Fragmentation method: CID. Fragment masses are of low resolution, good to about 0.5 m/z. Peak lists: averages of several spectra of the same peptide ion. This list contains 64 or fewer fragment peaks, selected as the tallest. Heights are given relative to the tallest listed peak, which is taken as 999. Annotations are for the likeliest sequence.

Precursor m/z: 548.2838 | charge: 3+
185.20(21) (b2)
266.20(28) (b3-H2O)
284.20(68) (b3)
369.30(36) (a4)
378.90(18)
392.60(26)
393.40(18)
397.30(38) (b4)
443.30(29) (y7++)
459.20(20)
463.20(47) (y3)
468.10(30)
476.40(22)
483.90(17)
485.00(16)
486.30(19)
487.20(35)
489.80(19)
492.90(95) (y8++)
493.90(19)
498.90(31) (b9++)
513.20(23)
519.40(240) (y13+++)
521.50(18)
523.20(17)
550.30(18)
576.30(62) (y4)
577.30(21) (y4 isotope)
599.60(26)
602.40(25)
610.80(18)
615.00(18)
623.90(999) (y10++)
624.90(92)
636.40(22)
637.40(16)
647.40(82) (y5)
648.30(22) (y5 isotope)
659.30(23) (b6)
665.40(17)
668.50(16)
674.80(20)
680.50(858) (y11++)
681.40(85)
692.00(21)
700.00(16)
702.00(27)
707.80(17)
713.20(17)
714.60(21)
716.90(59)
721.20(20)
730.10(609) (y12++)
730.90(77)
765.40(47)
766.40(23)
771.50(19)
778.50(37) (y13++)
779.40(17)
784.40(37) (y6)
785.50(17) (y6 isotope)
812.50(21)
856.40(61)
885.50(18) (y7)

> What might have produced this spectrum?
1) SPVIFDVTHALQC[Carbamidomethyl]R, very high